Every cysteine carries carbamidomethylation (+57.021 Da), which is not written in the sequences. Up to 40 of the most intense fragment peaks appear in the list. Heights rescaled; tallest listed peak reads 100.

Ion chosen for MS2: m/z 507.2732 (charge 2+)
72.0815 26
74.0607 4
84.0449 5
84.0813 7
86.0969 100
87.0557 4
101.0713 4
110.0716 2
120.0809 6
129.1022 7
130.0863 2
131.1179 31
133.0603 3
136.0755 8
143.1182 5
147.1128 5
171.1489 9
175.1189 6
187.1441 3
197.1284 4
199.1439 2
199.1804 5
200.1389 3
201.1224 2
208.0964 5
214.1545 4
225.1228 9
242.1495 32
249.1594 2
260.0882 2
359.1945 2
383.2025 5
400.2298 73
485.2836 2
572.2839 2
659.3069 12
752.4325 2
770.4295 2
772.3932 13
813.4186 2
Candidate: LQISGDPGAR (prob. 0.99)
Modified residues: none | Theoretical neutral mass: 1012.5302 Da | Precursor mass error: +1.7 ppm | Intensity explained: 64% | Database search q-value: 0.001 | Taxon: Danio rerio | Observed mass: 1012.532 Da
Fragment matches:
72.0815 26 ?
74.0607 4 ?
84.0449 5 immonium Q-NH3
84.0813 7 ?
86.0969 100 immonium L/I
87.0557 4 ?
101.0713 4 immonium Q
110.0716 2 ?
120.0809 6 ?
129.1022 7 ?
130.0863 2 ?
131.1179 31 ?
133.0603 3 ?
136.0755 8 ?
143.1182 5 ?
147.1128 5 ?
171.1489 9 ?
175.1189 6 y1
187.1441 3 ?
197.1284 4 ?
199.1439 2 ?
199.1804 5 ?
200.1389 3 ?
201.1224 2 internal IS
208.0964 5 ?
214.1545 4 a2
225.1228 9 b2-NH3
242.1495 32 b2
249.1594 2 ?
260.0882 2 internal SGD
359.1945 2 ?
383.2025 5 y4-NH3
400.2298 73 y4
485.2836 2 ?
572.2839 2 ?
659.3069 12 y7
752.4325 2 ?
770.4295 2 ?
772.3932 13 y8
813.4186 2 ?

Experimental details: Species of origin: Danio rerio. The digest was prepared with trypsin. The mass spectrometer was Q Exactive.